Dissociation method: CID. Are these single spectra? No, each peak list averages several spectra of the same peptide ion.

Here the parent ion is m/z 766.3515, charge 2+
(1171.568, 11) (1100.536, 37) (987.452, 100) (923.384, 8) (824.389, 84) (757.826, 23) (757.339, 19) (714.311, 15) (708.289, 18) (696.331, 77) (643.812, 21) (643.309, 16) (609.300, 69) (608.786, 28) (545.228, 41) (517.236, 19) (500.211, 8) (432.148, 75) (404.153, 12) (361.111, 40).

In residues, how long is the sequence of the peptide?
13 amino acid residues.

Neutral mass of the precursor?
A neutral mass of 1530.688 Da follows from (m/z − 1.00728) × 2.

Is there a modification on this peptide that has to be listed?
The answer is no.

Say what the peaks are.
609.300 [y5]; 696.331 [y6 +S]; 824.389 [y7 +Q]; 987.452 [y8 +Y]; 1100.536 [y9 +L]; 1171.568 [y10 +A]; 643.309 [y11++ +N]; 361.111 [b3 +DMN]; 432.148 [b4 +A]; 545.228 [b5 +L]; 708.289 [b6 +Y]; 923.384 [b8 +QS]; 404.153 [a4]; 517.236 [a5]; 757.339 [prec-H2O++]; 757.826 [prec-NH3++]; 643.812 [y11++ M+1]

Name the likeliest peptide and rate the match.
DMNALYQSPHEAR [99%]

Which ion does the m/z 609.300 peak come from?
The peak at m/z 609.300 is the ion y5, which here means the last 5 residues (PHEAR), charge 1+.